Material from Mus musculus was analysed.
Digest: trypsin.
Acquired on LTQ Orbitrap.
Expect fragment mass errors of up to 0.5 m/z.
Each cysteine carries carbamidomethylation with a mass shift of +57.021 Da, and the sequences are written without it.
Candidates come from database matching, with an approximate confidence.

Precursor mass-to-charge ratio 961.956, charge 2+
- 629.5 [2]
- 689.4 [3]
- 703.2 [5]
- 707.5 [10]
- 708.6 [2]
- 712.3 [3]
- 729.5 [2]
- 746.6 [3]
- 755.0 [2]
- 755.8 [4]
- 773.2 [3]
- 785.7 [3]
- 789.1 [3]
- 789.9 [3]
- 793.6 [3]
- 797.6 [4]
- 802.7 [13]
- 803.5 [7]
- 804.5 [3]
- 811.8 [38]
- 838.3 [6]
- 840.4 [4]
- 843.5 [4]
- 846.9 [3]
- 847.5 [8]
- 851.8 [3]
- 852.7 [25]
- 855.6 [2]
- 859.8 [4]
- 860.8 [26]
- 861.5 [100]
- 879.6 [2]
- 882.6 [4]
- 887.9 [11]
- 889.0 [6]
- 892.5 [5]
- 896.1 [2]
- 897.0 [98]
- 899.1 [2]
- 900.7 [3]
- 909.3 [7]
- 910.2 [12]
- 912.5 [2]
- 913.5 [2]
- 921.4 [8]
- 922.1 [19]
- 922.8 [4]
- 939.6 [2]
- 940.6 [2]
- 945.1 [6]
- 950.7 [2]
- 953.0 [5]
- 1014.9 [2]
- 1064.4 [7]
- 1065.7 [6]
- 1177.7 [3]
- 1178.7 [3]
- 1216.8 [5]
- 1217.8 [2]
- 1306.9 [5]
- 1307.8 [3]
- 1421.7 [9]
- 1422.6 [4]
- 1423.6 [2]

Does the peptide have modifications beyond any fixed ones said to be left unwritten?
No.

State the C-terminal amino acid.
Leucine or isoleucine (L/I).

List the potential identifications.
PHKDNDGGAGDLEDSLVAL
P(correct): 0.99
Runners-up: none

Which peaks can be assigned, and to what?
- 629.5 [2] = n/a
- 689.4 [3] = b6-18
- 703.2 [5] = n/a
- 707.5 [10] = b6
- 708.6 [2] = b6 13C
- 712.3 [3] = n/a
- 729.5 [2] = n/a
- 746.6 [3] = n/a
- 755.0 [2] = n/a
- 755.8 [4] = n/a
- 773.2 [3] = n/a
- 785.7 [3] = n/a
- 789.1 [3] = n/a
- 789.9 [3] = n/a
- 793.6 [3] = n/a
- 797.6 [4] = n/a
- 802.7 [13] = n/a
- 803.5 [7] = n/a
- 804.5 [3] = n/a
- 811.8 [38] = b16^2+
- 838.3 [6] = n/a
- 840.4 [4] = n/a
- 843.5 [4] = n/a
- 846.9 [3] = n/a
- 847.5 [8] = n/a
- 851.8 [3] = n/a
- 852.7 [25] = n/a
- 855.6 [2] = n/a
- 859.8 [4] = y8
- 860.8 [26] = n/a
- 861.5 [100] = n/a
- 879.6 [2] = n/a
- 882.6 [4] = n/a
- 887.9 [11] = n/a
- 889.0 [6] = n/a
- 892.5 [5] = b9
- 896.1 [2] = n/a
- 897.0 [98] = n/a
- 899.1 [2] = n/a
- 900.7 [3] = n/a
- 909.3 [7] = n/a
- 910.2 [12] = n/a
- 912.5 [2] = n/a
- 913.5 [2] = n/a
- 921.4 [8] = n/a
- 922.1 [19] = n/a
- 922.8 [4] = n/a
- 939.6 [2] = n/a
- 940.6 [2] = n/a
- 945.1 [6] = n/a
- 950.7 [2] = n/a
- 953.0 [5] = n/a
- 1014.9 [2] = n/a
- 1064.4 [7] = b11
- 1065.7 [6] = n/a
- 1177.7 [3] = b12
- 1178.7 [3] = b12 13C
- 1216.8 [5] = y13
- 1217.8 [2] = y13 13C
- 1306.9 [5] = n/a
- 1307.8 [3] = n/a
- 1421.7 [9] = b14
- 1422.6 [4] = b14 13C
- 1423.6 [2] = n/a

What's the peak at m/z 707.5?
The ion observed at m/z 707.5 is b6. It represents the first 6 residues (PHKDND), charge 1+.

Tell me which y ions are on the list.
y8 and y13.

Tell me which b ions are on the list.
b6, b9, b11, b12, b14 and b16.

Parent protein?
Protein phosphatase 1B (Ppm1b, P36993), residues 372 to 390.